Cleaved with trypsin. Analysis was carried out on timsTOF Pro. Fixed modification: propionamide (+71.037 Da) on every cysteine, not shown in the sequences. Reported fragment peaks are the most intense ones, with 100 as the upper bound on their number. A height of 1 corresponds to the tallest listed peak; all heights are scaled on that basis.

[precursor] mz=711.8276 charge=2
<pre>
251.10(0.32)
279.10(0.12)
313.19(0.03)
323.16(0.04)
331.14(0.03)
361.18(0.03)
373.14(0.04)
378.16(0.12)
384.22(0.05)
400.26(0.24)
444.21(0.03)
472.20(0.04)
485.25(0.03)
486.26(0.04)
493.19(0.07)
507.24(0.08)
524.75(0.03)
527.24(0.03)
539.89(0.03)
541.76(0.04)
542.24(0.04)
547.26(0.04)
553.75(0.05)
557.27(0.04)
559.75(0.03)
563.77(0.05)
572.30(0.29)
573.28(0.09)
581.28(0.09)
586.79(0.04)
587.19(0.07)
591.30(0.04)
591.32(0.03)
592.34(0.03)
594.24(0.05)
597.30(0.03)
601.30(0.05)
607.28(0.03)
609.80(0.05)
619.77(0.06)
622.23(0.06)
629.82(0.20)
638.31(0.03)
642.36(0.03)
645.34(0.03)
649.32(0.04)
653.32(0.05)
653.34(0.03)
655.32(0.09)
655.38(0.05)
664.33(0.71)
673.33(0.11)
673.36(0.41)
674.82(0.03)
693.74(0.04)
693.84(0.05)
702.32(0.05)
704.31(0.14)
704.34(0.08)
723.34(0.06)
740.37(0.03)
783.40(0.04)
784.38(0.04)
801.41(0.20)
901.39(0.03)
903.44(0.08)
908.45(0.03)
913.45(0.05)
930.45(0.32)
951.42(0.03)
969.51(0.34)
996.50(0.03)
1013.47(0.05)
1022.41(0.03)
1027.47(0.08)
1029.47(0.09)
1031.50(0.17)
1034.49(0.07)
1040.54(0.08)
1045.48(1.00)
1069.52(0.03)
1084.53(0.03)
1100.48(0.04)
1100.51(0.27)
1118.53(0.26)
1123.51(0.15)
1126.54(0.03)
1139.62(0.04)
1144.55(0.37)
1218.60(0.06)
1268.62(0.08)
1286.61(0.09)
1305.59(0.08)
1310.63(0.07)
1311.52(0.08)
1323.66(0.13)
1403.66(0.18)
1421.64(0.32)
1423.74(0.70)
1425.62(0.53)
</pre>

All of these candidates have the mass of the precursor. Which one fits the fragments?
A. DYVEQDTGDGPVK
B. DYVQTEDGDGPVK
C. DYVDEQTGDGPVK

Candidate C. Totals of matched b and y ions: 7 for A, 7 for B and 11 for C.

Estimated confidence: almost certain
Identified fragments: 400.26: y4, 572.30: y6, 673.36: y7, 801.41: y8, 930.45: y9, 1045.48: y10, 1144.55: y11, 279.10: b2, 378.16: b3, 493.19: b4, 622.23: b5, 783.40: y8-H2O, 784.38: y8-NH3, 1027.47: y10-H2O, 1126.54: y11-H2O, 563.77: y11-H2O^2, 251.10: a2, 594.24: a5, 373.14: int. DEQ, 472.20: int. VDEQ